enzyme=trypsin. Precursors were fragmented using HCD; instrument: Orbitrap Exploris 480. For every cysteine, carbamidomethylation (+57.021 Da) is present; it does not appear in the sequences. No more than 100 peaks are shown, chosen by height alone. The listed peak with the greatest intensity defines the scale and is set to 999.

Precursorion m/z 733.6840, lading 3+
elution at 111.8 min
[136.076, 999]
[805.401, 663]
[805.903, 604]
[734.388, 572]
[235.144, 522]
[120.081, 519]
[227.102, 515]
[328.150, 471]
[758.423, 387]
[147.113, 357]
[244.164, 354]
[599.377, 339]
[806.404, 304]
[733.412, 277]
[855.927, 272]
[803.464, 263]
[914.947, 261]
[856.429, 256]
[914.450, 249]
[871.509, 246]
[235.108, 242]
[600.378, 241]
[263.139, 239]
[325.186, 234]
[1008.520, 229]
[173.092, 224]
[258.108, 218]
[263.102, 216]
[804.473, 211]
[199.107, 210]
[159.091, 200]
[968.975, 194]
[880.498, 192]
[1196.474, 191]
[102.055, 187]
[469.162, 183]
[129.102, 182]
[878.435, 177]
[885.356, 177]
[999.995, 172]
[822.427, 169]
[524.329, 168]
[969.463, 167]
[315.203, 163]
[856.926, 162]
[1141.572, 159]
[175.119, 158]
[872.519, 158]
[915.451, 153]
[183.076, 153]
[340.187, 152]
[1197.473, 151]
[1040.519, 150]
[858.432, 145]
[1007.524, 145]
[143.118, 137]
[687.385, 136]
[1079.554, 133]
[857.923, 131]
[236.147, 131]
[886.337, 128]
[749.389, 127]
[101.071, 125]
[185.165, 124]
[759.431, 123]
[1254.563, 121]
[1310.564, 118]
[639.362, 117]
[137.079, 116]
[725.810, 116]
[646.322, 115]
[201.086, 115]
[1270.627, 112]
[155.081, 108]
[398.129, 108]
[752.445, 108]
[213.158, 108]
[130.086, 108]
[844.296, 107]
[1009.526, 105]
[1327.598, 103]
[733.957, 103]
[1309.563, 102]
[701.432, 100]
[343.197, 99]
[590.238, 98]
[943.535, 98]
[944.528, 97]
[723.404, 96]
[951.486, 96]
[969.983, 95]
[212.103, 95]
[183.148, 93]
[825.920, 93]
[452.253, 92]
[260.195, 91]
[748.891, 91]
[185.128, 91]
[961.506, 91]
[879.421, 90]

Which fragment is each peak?
102.055 (imm. E), 120.081 (imm. F), 175.119 (y1), 235.108 (a2), 263.102 (b2), 328.150 (internal PET), 340.187 (internal PLE), 524.329 (y4), 590.238 (b5), 639.362 (y5), 646.322 (y17³⁺), 752.445 (y6), 805.401 (y14²⁺), 805.903 (y14²⁺ 13C), 806.404 (y14²⁺ 13C2), 855.927 (y15²⁺), 856.429 (y15²⁺ 13C), 856.926 (y15²⁺ 13C2), 880.498 (y8), 968.975 (y17²⁺), 1040.519 (y9), 1141.572 (y10), 1270.627 (y11)

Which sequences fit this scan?
FDPETPLEETCGALDHIVR
Estimated confidence: 0.99
Another precursor seems to contribute: YVEGGSYEYAAGM(+15.99)GFPELIK (3+), giving 147.113 (y1), 260.195 (y2), 263.139 (b2), 599.377 (y5), 803.464 (y7), 885.356 (b8), 1007.524 (y9)